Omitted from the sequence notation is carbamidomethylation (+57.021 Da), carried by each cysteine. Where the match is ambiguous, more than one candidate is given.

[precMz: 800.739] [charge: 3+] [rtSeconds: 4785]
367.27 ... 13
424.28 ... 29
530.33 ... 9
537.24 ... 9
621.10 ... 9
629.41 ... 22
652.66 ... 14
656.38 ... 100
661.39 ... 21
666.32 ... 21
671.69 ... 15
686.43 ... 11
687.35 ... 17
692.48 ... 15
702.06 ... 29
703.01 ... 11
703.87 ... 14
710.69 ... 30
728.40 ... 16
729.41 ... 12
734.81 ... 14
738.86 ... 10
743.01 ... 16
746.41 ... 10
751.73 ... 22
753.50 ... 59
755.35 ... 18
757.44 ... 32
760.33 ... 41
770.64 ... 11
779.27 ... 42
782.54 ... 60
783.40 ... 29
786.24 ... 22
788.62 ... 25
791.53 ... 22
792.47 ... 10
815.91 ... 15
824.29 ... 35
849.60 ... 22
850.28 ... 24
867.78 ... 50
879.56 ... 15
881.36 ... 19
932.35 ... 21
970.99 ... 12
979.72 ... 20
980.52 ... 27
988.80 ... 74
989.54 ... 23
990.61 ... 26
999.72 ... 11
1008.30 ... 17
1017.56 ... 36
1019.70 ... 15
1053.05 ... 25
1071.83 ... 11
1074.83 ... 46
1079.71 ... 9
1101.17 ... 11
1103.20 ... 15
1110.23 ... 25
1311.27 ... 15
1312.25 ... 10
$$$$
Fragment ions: 367.27 y(3) +DAR(+6.02); 424.28 y(4) +G; 537.24 y(5) +I; 666.32 y(6) +E; 753.50 y(7) +S; 881.36 y(8) +Q; 980.52 y(9) +V; 1079.71 y(10) +V; 755.35 y(14) 2+; 990.61 b(10); 661.39 b(13) 2+ +SIM; 710.69 b(14) 2+ +V; 760.33 b(15) 2+ +V; 824.29 b(16) 2+ +Q; 867.78 b(17) 2+ +S; 1017.56 b(20) 2+ +EIG; 1074.83 b(21) 2+ +D; 702.06 b(14)-H2O 2+
Proposed sequence: NGNHVANSPVSIMVVQSEIGDAR(+6.02) (99%)
Calculated monoisotopic mass: 2399.1959 Da
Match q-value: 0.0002
Source protein: Filamin-B (Flnb, Q80X90)
Protein positions: 1981-2003

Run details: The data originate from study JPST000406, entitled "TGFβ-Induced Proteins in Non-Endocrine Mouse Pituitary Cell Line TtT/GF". Sample species: Mus musculus. The protease here was trypsin. Recorded on LTQ Orbitrap. MS2 resolution: low (0.5 m/z tolerance).